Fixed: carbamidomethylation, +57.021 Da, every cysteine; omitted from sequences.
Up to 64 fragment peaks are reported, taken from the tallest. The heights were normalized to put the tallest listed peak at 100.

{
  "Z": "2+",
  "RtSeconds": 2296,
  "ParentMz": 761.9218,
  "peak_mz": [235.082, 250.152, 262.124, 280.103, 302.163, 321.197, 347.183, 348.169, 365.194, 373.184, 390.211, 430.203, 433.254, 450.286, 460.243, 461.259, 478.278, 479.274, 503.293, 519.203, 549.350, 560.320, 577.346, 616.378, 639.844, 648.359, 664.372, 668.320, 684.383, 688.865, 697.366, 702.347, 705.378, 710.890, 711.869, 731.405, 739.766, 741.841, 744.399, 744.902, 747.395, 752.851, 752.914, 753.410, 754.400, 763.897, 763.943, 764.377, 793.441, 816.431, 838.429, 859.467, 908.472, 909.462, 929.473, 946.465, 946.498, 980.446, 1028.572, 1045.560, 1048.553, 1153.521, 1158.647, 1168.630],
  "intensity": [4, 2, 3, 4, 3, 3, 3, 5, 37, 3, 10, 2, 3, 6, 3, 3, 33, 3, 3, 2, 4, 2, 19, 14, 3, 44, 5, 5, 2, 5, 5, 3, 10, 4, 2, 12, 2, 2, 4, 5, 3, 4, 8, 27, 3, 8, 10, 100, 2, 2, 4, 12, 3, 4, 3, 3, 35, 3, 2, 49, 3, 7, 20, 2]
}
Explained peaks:
mz,ion
347.183,b3-H2O
348.169,b3-NH3
365.194,b3
373.184,y3-NH3
390.211,y3
478.278,b4
503.293,y4
549.350,a5
560.320,b5-NH3
577.346,b5
616.378,y5
639.844,y11-NH3++
648.359,y11++
664.372,b6
705.378,y12++
731.405,y6
752.914,precursor-H2O++
753.410,precursor-NH3++
859.467,y7
929.473,y8-NH3
946.498,y8
1045.560,y9
1158.647,y10
Best match: INHIVSQDLLSQR
Estimated confidence: 99%
Mods: none | Calculated monoisotopic mass: 1521.8263 Da | Precursor mass error: +1.8 ppm | Matched intensity: 60% | Observed mass: 1521.829 Da | Order not shown by the fragments: S11-R13

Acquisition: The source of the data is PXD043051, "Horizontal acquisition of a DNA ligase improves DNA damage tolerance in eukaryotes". Organism: Adineta vaga. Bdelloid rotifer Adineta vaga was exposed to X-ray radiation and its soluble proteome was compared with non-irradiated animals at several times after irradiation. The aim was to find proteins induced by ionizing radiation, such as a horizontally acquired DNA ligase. Sample details: material: whole animal soluble protein extract. Digest: trypsin. Mass spectrometer: timsTOF Pro.